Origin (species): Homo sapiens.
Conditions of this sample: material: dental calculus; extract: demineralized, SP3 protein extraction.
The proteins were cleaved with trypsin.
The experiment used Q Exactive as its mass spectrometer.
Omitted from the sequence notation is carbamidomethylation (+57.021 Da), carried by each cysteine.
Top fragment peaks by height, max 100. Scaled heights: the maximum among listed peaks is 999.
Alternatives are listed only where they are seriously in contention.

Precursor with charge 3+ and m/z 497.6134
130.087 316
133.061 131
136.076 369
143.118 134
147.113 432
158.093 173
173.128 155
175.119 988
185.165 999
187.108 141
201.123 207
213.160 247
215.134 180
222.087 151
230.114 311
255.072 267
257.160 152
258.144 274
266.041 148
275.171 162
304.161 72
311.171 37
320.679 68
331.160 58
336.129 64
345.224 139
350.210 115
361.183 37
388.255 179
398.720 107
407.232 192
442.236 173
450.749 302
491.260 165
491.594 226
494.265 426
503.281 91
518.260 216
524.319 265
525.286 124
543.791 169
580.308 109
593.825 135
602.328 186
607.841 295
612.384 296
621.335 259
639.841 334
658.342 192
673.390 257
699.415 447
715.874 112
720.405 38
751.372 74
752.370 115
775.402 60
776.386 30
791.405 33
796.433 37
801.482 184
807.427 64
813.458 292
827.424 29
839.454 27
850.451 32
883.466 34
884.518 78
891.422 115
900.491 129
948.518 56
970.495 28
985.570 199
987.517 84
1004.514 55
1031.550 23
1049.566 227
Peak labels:
147.11: y1
275.17: y2
388.26: y3
503.28: y4
673.39: y6
801.48: y7
948.52: y8
1049.57: y9
525.29: y9++
639.84: y11++
213.16: b2
130.09: y1-NH3
257.16: y2-H2O
258.14: y2-NH3
884.52: y8-CH4SO
985.57: y9-CH4SO
1031.55: y9-H2O
580.31: y10-H2O++
607.84: y11-CH4SO++
185.17: a2
331.16: int. TQT
Plausible peptides:
1. IVTQTM(ox)KGLDIQK, probability 99%
Calculated monoisotopic mass: 1489.8174 Da; Share of listed intensity explained: 35%; Bond coverage: 9 of 12; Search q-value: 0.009; Source protein: Beta-lactoglobulin (LGB, P02754); Species: Bos taurus; Measured neutral mass: 1489.818 Da; Order not shown by the fragments: I1-V2, T3-Q4, G8-L9